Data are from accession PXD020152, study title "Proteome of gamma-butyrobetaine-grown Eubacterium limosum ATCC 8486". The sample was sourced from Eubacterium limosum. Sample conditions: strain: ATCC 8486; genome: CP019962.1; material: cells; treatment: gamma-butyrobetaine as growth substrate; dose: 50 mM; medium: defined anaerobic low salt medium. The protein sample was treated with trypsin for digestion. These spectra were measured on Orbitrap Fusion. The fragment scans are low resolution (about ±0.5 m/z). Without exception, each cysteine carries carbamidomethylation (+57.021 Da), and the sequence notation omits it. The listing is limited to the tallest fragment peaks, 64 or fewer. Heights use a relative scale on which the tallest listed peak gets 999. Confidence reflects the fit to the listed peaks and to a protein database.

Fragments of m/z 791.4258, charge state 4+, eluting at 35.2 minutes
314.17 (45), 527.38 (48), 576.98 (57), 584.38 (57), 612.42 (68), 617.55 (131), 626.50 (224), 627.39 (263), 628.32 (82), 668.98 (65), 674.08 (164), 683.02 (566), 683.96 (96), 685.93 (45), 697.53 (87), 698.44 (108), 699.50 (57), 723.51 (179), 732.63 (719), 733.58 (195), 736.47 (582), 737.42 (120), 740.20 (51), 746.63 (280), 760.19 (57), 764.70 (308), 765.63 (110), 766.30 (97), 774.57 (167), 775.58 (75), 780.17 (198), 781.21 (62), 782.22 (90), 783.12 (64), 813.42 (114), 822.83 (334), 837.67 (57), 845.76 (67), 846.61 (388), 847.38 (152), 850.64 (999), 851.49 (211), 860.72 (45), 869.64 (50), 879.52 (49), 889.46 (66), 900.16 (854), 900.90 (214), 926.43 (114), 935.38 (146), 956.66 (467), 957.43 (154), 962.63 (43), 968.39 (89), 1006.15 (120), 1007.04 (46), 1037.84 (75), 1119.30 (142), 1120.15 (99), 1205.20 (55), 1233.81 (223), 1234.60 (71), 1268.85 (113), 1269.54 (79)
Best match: RTGLVGIGDGPEVLVLDPERFEDAPGIVNK [firm]
PTMs: none | Molecular formula: C140H228N38O45 | Intensity explained: 69% | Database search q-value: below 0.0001 | Precursor neutral mass: 3161.674 Da | Residues the ladder does not order: R1-V5, P11-E12, L16-D17, P18-R20, F21-E22, P25-I27, N29-K30
Peak annotations: 850.64 -> y15^2; 900.16 -> y16^2; 732.63 -> b15^2; 736.47 -> y13^2 or b8-H2O; 683.02 -> b14^2; 956.66 -> y17^2; 846.61 -> b17^2; 822.83 -> y23^3 or b23^3; 746.63 -> y20^3; 627.39 -> y6; 626.50 -> b13^2; 780.17 -> b16-H2O^2; 723.51 -> b15-H2O^2; 935.38 -> b27^3; 1119.30 -> y20^2; 1006.15 -> y18^2; 813.42 -> y8; 926.43 -> b10; 1268.85 -> b24^2; 698.44 -> y7; 968.39 -> b28^3; 697.53 -> b7; 628.32 -> y6 isotope; 1037.84 -> b20^2; 584.38 -> b6; 699.50 -> y7 isotope; 576.98 -> b12^2; 1205.20 -> y22^2; 869.64 -> b9; 879.52 -> y25^3; 527.38 -> b5; 314.17 -> y6^2; 860.72 -> y24^3